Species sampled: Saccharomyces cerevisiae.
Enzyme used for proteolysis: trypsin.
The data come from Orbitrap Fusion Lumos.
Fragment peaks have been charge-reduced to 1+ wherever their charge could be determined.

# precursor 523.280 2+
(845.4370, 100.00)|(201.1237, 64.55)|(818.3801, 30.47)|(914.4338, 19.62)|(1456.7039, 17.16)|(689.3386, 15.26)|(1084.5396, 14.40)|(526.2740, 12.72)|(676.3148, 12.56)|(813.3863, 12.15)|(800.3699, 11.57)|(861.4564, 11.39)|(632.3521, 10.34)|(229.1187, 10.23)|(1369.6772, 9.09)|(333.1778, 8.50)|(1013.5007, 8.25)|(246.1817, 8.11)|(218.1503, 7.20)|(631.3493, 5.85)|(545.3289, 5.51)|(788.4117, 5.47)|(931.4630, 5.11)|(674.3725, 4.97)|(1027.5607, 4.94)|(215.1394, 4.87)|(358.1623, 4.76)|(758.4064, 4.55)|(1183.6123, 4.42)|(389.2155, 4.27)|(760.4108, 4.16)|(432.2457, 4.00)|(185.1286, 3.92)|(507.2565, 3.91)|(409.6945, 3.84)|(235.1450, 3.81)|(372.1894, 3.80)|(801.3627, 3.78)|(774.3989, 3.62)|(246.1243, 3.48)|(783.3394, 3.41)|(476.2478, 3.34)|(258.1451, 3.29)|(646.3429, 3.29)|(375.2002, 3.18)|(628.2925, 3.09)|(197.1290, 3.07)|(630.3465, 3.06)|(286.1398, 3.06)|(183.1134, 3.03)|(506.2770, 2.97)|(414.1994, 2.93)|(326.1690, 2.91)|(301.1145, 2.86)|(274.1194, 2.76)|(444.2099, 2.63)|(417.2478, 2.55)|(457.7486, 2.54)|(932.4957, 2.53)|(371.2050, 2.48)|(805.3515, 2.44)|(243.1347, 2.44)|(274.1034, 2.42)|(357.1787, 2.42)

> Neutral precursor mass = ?
Neutral mass: 1044.545 Da; formula: (m/z − 1.00728) × 2.

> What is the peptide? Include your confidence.
TVGNELVDAK
Confidence in the match: 99%

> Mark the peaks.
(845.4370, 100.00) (y8)|(201.1237, 64.55) (b2)|(818.3801, 30.47) (?)|(914.4338, 19.62) (?)|(1456.7039, 17.16) (?)|(689.3386, 15.26) (?)|(1084.5396, 14.40) (?)|(526.2740, 12.72) (?)|(676.3148, 12.56) (?)|(813.3863, 12.15) (?)|(800.3699, 11.57) (?)|(861.4564, 11.39) (?)|(632.3521, 10.34) (?)|(229.1187, 10.23) (?)|(1369.6772, 9.09) (?)|(333.1778, 8.50) (y3)|(1013.5007, 8.25) (?)|(246.1817, 8.11) (?)|(218.1503, 7.20) (y2)|(631.3493, 5.85) (?)|(545.3289, 5.51) (y5)|(788.4117, 5.47) (y7)|(931.4630, 5.11) (?)|(674.3725, 4.97) (y6)|(1027.5607, 4.94) (?)|(215.1394, 4.87) (?)|(358.1623, 4.76) (?)|(758.4064, 4.55) (?)|(1183.6123, 4.42) (?)|(389.2155, 4.27) (?)|(760.4108, 4.16) (?)|(432.2457, 4.00) (y4)|(185.1286, 3.92) (?)|(507.2565, 3.91) (?)|(409.6945, 3.84) (?)|(235.1450, 3.81) (?)|(372.1894, 3.80) (b4)|(801.3627, 3.78) (?)|(774.3989, 3.62) (?)|(246.1243, 3.48) (?)|(783.3394, 3.41) (?)|(476.2478, 3.34) (?)|(258.1451, 3.29) (b3)|(646.3429, 3.29) (?)|(375.2002, 3.18) (?)|(628.2925, 3.09) (?)|(197.1290, 3.07) (?)|(630.3465, 3.06) (?)|(286.1398, 3.06) (int. VDA)|(183.1134, 3.03) (b2-H2O)|(506.2770, 2.97) (?)|(414.1994, 2.93) (int. GNEL)|(326.1690, 2.91) (?)|(301.1145, 2.86) (int. GNE)|(274.1194, 2.76) (?)|(444.2099, 2.63) (?)|(417.2478, 2.55) (?)|(457.7486, 2.54) (?)|(932.4957, 2.53) (?)|(371.2050, 2.48) (?)|(805.3515, 2.44) (?)|(243.1347, 2.44) (?)|(274.1034, 2.42) (?)|(357.1787, 2.42) (int. NEL)